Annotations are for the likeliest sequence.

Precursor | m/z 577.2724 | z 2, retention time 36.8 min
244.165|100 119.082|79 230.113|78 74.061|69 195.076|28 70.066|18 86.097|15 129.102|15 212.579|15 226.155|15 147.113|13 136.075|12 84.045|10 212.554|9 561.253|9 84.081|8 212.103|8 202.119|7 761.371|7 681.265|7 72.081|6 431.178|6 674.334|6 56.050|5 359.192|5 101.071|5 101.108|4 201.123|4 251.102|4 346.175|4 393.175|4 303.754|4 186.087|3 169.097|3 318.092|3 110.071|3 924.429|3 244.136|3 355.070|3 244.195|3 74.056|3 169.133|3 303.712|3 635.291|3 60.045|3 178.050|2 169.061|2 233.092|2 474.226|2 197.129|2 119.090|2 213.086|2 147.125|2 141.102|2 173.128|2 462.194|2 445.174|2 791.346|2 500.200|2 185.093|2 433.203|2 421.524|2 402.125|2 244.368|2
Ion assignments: 147.113 = y_1, 244.165 = y_2, 359.192 = y_3, 561.253 = y_5, 674.334 = y_6, 761.371 = y_7, 924.429 = y_8, 230.113 = b_2, 393.175 = b_3, 129.102 = y_1-H2O, 226.155 = y_2-H2O, 212.103 = b_2-H2O, 213.086 = b_2-NH3, 462.194 = b_4-H2O, 74.061 = a_1, 202.119 = a_2, 173.128 = SL-CO internal, 201.123 = SL internal, 233.092 = YS-H2O internal, 251.102 = YS internal, 318.092 = SDD internal, 431.178 = LSDD internal, 60.045 = imm S, 70.066 = imm P, 84.045 = imm Q-NH3, 84.081 = imm K-NH3, 86.097 = imm L/I, 101.071 = imm Q, 101.108 = imm K, 136.075 = imm Y
Peptide matches:
- TQYSLSDDPK (near certain, 99%)
Mods: none; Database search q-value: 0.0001; Source protein: Formate--tetrahydrofolate ligase (fhs, A0A3F3H3C6); Protein positions: 490-499; Neutral mass: 1152.530 Da; Order not shown by the fragments: T1-Q2, S6-D7

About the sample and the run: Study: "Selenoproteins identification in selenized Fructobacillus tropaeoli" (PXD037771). This one is from Fructobacillus tropaeoli. The sample: strain: CRL 2034; material: cell-free extract; medium: MRSf; time: 24 h growth; extract: size-exclusion chromatography selenium peak fraction, trypsin digest. Proteins were subjected to digestion with trypsin. Instrument used: Q Exactive HF. Fragmentation used: HCD.